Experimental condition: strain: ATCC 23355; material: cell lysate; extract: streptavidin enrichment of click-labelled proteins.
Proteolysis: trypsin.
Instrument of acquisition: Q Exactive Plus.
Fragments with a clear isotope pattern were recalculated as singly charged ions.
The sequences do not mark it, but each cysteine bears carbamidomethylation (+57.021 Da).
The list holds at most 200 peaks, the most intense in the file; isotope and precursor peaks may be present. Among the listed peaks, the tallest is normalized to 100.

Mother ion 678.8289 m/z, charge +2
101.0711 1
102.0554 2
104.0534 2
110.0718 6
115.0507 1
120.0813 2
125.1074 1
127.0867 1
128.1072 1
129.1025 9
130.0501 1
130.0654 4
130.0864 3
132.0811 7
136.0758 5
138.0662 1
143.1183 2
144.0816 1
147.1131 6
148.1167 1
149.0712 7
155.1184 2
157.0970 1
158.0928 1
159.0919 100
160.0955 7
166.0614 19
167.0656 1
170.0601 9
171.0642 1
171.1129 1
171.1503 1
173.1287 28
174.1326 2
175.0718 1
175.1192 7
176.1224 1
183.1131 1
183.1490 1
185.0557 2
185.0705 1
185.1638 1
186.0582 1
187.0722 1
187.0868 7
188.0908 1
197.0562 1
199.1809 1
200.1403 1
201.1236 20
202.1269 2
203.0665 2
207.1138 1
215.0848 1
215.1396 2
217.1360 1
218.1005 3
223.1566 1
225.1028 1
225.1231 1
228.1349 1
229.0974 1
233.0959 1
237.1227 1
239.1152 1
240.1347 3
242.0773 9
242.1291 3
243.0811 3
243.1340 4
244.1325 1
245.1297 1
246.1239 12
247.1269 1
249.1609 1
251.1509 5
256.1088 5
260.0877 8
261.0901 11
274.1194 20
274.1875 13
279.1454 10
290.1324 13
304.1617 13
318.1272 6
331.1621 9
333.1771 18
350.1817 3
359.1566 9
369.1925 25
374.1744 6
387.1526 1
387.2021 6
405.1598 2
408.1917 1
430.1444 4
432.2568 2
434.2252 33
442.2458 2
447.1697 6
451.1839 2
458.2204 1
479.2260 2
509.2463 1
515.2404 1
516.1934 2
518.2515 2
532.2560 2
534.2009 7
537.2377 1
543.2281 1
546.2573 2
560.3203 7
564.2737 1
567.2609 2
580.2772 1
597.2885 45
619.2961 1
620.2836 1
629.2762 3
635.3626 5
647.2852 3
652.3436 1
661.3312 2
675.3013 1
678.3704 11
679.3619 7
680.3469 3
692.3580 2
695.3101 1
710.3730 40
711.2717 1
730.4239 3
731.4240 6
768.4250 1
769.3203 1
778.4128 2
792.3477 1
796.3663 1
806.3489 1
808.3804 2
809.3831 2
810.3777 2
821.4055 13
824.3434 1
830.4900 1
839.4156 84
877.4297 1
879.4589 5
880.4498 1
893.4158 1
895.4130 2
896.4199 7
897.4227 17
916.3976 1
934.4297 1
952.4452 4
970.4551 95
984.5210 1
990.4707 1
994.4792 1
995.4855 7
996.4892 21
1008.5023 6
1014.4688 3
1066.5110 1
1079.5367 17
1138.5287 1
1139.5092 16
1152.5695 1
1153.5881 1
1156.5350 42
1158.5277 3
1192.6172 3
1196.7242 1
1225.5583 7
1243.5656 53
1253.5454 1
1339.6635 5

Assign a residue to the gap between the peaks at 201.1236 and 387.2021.
The separation is 186.0785, consistent with tryptophan (W) at residue mass 186.0793.

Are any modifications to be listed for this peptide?
The answer is no.

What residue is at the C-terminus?
That is lysine (K).

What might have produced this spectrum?
ISWMEIYTGEK, 0.99

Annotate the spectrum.
immonium E = 102.0554; immonium M = 104.0534; y(1)-18 = 129.1025; y(1)-17 = 130.0864; immonium Y = 136.0758; y(1) = 147.1131; y(1)+i = 148.1167; immonium W = 159.0919; immonium W+i = 160.0955; a(2) = 173.1287; a(2)+i = 174.1326; b(2)-18 = 183.1131; int. GE = 187.0722; b(2) = 201.1236; b(2)+i = 202.1269; int. EI-28 = 215.1396; int. EI-18 = 225.1231; int. ME-28 = 233.0959; int. ME-18 = 243.0811; int. EI = 243.1340; int. SW-28 = 246.1239; int. SW-28+i = 247.1269; int. SW-18 = 256.1088; int. ME = 261.0901; int. SW = 274.1194; int. WM-28 = 290.1324; int. WM = 318.1272; y(3) = 333.1771; b(3)-18 = 369.1925; int. MEI = 374.1744; b(3) = 387.2021; int. SWM = 405.1598; y(4) = 434.2252; int. WME = 447.1697; int. YTGE = 451.1839; int. SWME = 534.2009; int. MEIY = 537.2377; y(5) = 597.2885; a(5) = 619.2961; b(5)-18 = 629.2762; b(5) = 647.2852; y(6)-18 = 692.3580; y(6) = 710.3730; y(7)-18 = 821.4055; y(7) = 839.4156; y(8)-18 = 952.4452; y(8) = 970.4551; y(9)-18 = 1138.5287; y(9)-17 = 1139.5092; y(9) = 1156.5350; y(10)-18 = 1225.5583; y(10) = 1243.5656

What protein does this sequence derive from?
Isocitrate dehydrogenase [NADP] (WP5S18C02_19170, A0A6S5JJM7), residues 63 to 73; it is shared, with other genes numbering 6.

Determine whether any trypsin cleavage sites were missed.
Missed sites: 0.

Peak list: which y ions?
y1, y3, y4, y5, y6, y7, y8, y9 and y10.

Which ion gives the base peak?
The ion immonium W accounts for m/z 159.0919: the immonium ion of tryptophan.